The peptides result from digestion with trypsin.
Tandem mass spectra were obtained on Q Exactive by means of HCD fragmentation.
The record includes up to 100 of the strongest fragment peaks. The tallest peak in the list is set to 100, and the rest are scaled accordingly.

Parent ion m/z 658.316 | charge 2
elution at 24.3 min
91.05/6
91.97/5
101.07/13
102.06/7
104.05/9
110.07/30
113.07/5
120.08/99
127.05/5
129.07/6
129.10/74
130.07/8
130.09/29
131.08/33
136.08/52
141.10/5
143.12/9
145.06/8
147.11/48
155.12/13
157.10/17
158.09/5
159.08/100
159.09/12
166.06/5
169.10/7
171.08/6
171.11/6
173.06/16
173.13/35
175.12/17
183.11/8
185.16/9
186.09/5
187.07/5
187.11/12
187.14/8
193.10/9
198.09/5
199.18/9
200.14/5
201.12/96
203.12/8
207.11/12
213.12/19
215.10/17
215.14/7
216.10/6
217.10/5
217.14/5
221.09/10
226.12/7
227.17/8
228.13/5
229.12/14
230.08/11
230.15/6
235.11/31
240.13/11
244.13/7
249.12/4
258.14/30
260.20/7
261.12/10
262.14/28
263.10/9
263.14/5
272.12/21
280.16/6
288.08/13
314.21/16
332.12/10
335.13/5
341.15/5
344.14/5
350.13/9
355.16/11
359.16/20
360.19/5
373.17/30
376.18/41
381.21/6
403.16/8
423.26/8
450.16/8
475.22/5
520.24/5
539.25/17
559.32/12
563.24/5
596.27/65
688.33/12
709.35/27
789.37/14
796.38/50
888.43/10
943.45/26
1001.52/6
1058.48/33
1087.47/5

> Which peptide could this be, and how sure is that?
TGVDFSLGYNDK
Match probability: 0.99

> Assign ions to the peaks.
[(159.08, "b2"), (120.08, "Imm-F"), (201.12, "internal-SL"), (129.10, "y1-H2O"), (596.27, "y5"), (136.08, "Imm-Y"), (796.38, "y7"), (147.11, "y1"), (376.18, "y3"), (173.13, "internal-SL-CO"), (1058.48, "y9"), (131.08, "a2"), (235.11, "internal-FS"), (373.17, "b4"), (258.14, "b3"), (130.09, "y1-NH3"), (262.14, "y2"), (709.35, "y6"), (943.45, "y8"), (272.12, "internal-GVD"), (359.16, "y3-NH3"), (157.10, "internal-GV"), (215.10, "internal-VD"), (539.25, "y4"), (187.11, "internal-VD-CO"), (207.11, "internal-FS-CO"), (240.13, "b3-H2O"), (355.16, "b4-H2O"), (230.08, "internal-ND"), (332.12, "internal-DFS-H2O"), (221.09, "internal-GY"), (143.12, "internal-LG-CO"), (263.10, "internal-DF"), (350.13, "internal-DFS"), (193.10, "internal-GY-CO"), (450.16, "internal-GYND"), (183.11, "internal-SL-H2O"), (244.13, "y2-H2O"), (171.11, "internal-LG"), (230.15, "a3"), (335.13, "internal-GYN"), (520.24, "b5"), (217.10, "internal-FS-H2O")]

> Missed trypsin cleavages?
Missed sites: 0.